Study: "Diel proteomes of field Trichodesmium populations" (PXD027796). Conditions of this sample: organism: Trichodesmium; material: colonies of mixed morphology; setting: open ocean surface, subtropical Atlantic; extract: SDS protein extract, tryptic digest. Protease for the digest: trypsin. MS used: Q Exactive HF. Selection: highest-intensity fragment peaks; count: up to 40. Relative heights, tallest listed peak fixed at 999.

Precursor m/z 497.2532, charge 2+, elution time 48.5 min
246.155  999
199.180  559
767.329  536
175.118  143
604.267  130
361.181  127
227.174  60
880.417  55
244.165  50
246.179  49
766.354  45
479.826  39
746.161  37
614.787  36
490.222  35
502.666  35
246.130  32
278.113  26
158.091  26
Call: IIYNEN[Deamidated]AR
Chance of being right: 99%
Modifications: deamidation on N6; Precursor mass error: -0.9 ppm; Matched intensity: 89%; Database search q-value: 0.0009; Observed mass: 992.492 Da
Assigned peaks:
* 246.155 = y2
* 199.180 = a2
* 767.329 = y6
* 175.118 = y1
* 604.267 = y5
* 361.181 = y3
* 227.174 = b2
* 880.417 = y7
* 490.222 = y4
* 278.113 = internal YN
* 158.091 = y1-NH3